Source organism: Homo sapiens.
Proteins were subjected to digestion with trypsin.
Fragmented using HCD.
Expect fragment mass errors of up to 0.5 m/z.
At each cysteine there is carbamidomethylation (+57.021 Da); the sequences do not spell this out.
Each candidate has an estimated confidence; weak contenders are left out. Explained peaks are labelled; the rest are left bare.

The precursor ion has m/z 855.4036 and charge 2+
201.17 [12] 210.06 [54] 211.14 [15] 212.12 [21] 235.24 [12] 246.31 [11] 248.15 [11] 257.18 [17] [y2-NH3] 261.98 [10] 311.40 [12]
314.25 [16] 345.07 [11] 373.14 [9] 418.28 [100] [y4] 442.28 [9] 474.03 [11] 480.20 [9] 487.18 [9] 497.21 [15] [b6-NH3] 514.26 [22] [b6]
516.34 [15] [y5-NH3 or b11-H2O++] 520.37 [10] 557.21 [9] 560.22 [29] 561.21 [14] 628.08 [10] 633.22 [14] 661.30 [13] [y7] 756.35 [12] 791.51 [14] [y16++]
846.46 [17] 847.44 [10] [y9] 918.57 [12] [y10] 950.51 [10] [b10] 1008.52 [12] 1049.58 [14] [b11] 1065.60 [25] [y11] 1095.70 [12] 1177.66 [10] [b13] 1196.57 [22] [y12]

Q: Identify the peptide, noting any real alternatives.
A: AGGGRDMFASVGADGSVR 0.99

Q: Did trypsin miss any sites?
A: 1 missed, following R5.

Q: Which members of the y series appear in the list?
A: y4, y7, y9, y10, y11, y12 and y16.

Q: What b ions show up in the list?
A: b6, b10, b11 and b13.